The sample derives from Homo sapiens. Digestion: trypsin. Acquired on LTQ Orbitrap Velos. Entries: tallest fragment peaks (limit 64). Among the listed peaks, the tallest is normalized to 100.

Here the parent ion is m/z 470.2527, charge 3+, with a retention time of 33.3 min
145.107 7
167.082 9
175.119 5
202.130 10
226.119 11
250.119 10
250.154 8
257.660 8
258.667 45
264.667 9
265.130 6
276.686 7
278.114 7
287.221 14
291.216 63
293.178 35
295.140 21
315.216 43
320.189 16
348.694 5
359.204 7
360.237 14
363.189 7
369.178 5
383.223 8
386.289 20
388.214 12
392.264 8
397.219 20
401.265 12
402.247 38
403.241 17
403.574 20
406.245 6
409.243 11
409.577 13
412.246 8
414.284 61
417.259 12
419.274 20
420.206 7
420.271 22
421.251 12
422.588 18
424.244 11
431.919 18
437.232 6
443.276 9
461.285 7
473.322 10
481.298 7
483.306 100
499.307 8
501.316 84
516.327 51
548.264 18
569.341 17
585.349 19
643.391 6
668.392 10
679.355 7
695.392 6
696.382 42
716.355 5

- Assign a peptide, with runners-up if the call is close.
  1. [+144.1021]-GLVSPQS[+79.9663]PQK[+144.1021]	secure, 99%

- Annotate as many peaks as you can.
  202.130 → b(1)
226.119 → int PQ
250.154 → y(3)-17^2+
258.667 → y(3)^2+
287.221 → a(2)
291.216 → y(1)
293.178 → y(4)-98^2+
315.216 → b(2)
386.289 → a(3)
401.265 → y(2)-18
402.247 → y(2)-17
414.284 → b(3)
419.274 → y(2)
473.322 → a(4)
483.306 → b(4)-18
501.316 → b(4)
516.327 → y(3)
585.349 → y(4)-98

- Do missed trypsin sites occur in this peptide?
  Missed sites: 0.

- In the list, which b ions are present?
  b1, b2, b3 and b4.

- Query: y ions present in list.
  y1, y2 and y3.